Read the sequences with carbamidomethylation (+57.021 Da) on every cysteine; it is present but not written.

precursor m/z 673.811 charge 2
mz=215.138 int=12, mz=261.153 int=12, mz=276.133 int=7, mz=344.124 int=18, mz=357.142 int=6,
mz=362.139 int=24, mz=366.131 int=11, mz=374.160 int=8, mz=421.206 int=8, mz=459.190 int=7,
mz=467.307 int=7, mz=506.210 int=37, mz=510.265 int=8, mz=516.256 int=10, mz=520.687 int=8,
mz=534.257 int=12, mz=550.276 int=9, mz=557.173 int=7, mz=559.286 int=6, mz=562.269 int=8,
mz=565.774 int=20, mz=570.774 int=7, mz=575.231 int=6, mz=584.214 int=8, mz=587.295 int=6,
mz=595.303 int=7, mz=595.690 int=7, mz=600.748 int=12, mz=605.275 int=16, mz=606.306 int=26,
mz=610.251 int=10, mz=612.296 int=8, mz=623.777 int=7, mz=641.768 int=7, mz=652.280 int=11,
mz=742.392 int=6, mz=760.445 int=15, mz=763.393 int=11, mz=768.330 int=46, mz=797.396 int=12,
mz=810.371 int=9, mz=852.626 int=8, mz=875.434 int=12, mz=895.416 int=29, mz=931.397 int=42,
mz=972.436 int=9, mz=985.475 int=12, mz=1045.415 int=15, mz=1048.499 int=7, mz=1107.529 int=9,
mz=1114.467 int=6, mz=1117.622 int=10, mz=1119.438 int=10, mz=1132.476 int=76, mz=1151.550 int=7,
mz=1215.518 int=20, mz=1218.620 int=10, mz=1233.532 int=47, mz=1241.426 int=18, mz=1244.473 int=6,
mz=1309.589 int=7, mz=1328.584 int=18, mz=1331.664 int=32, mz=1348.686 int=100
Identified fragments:
ion	m/z
y4	506.210
y5	605.275
y6	768.330
y7	931.397
y9	1132.476
y10	1233.532
b2	215.138
y3-NH3	374.160
y9-H2O	1114.467
y10-H2O	1215.518
Peptide candidates:
1) ITSNYYVDEDK (secure, 99%)
Modifications: none
Monoisotopic mass: 1345.6038 Da
Intensity explained: 31%
Source protein: DUF4249 domain-containing protein (SAMN05444388_10681, A0A1M5PXD9)
Residues: 173-183
Residues the ladder does not order: S3-N4, D8-K11

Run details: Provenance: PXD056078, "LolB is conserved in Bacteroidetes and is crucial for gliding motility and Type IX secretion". Species: Flavobacterium johnsoniae. Cleavage enzyme: trypsin. The data come from timsTOF Pro.